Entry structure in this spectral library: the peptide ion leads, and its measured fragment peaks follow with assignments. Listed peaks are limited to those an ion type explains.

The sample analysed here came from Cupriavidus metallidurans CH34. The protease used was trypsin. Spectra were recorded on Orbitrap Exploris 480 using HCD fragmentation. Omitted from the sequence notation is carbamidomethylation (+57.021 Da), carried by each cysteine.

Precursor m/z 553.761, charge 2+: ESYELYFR
<peaks>
- mz[120.081]=20 (immonium F)
- mz[136.076]=100 (immonium Y)
- mz[158.092]=3 (y1-NH3)
- mz[175.119]=22 (y1)
- mz[189.088]=7 (a2)
- mz[199.072]=6 (b2-H2O)
- mz[217.082]=5 (b2)
- mz[265.118]=8 (internal-YE-CO)
- mz[293.112]=11 (internal-YE)
- mz[305.159]=7 (y2-NH3)
- mz[322.187]=12 (y2)
- mz[362.137]=5 (b3-H2O)
- mz[468.226]=3 (y3-NH3)
- mz[485.250]=24 (y3)
- mz[598.334]=29 (y4)
- mz[709.362]=7 (y5-H2O)
- mz[727.377]=24 (y5)
- mz[890.441]=11 (y6)
</peaks>
Estimated confidence: almost certain

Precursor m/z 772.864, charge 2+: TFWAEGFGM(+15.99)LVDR
<peaks>
- mz[159.091]=100 (immonium W)
- mz[175.119]=37 (y1)
- mz[221.128]=54 (a2)
- mz[230.129]=10 (internal-WA-CO)
- mz[249.123]=19 (b2)
- mz[258.124]=10 (internal-WA)
- mz[290.146]=12 (y2)
- mz[435.204]=9 (b3)
- mz[502.299]=6 (y4)
- mz[506.237]=9 (b4)
- mz[642.359]=14 (y6-CH4SO)
- mz[706.354]=15 (y6)
- mz[789.427]=8 (y7-CH4SO)
- mz[846.446]=39 (y8-CH4SO)
- mz[853.424]=7 (y7)
- mz[910.444]=20 (y8)
- mz[975.489]=35 (y9-CH4SO)
- mz[1039.486]=20 (y9)
- mz[1046.524]=42 (y10-CH4SO)
- mz[1110.524]=23 (y10)
- mz[1232.606]=22 (y11-CH4SO)
- mz[1296.594]=6 (y11)
</peaks>
Estimated confidence: almost certain